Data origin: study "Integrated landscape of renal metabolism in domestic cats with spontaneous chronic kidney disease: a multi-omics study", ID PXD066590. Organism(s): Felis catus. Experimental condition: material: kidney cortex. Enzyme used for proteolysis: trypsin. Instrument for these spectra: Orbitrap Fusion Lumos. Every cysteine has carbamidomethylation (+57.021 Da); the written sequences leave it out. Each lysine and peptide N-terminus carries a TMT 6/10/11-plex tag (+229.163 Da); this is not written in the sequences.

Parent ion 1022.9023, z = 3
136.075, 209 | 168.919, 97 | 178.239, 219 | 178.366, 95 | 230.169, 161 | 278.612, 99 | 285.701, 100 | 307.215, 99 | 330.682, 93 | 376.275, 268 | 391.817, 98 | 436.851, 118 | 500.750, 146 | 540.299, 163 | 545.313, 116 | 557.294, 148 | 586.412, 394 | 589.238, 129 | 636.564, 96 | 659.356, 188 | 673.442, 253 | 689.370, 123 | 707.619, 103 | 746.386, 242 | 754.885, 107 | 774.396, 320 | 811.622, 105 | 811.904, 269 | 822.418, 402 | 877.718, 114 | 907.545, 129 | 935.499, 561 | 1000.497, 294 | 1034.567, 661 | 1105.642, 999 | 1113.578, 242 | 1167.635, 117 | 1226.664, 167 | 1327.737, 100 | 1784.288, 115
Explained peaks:
- 376.28: y(1) +K
- 586.41: y(3) +PL
- 673.44: y(4) +S
- 907.55: y(6) +SF
- 1105.64: y(8) +PT
- 545.31: b(3) +ESV
- 659.36: b(4) +N
- 822.42: b(5) +Y
- 935.50: b(6) +L
- 1034.57: b(7) +V
- 136.08: Y immonium
- 230.17: cleaved tag
First choice: ESVNYLVSQQNMLLLPTSFSPLK 0.90
PTMs: only the fixed ones | Chemical formula: C134[13C]8H230N30[15N]2O40S | Calculated monoisotopic mass: 3065.6877 Da | Source protein: NIPSNAP domain-containing protein (NIPSNAP3B, A0ABI7WQD2) | Residues: 224-246